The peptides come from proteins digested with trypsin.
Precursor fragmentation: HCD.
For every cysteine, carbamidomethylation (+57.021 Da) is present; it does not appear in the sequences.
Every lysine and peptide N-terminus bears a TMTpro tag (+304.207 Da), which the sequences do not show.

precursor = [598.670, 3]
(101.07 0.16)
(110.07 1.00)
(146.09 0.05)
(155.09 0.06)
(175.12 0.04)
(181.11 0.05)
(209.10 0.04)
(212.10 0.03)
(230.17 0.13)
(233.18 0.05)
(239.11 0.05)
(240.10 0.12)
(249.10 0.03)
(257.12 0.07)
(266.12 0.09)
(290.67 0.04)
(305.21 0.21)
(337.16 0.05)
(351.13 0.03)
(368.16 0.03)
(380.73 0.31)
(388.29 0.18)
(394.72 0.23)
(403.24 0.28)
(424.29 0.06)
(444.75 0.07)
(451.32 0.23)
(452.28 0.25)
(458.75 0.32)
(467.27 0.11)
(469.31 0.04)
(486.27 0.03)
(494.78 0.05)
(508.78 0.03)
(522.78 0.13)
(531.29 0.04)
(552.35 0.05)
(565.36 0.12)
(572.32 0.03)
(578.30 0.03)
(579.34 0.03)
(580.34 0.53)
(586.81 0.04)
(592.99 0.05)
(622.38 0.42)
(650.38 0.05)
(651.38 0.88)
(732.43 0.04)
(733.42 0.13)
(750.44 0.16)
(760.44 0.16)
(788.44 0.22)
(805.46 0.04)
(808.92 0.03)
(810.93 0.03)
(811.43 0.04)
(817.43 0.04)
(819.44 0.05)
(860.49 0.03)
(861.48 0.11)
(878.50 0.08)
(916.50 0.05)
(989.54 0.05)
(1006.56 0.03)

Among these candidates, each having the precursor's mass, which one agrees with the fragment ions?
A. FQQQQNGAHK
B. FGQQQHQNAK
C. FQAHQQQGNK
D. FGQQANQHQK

The answer is C. For the b and y ions, the match counts are 3 for A, 2 for B, 16 for C and 2 for D.

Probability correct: 99%
Fragment matches:
ion	m/z
imm. Q	101.07
imm. H	110.07
int(AH-CO)	181.11
int(AH)	209.10
int(QQ)	257.12
int(HQ)	266.12
tag ion	305.21
int(QAH)	337.16
b4^2	394.72
a1	424.29
y1	451.32
b1	452.28
b5^2	458.75
b6^2	522.78
a2	552.35
y2	565.36
y7^2	572.32
b7-NH3^2	578.30
b2	580.34
b7^2	586.81
p-NH3^3	592.99
y3	622.38
b3	651.38
y4-H2O	732.43
y4-NH3	733.42
y4	750.44
a4	760.44
b4	788.44
y5-NH3	861.48
y5	878.50
b5	916.50
y6-NH3	989.54
y6	1006.56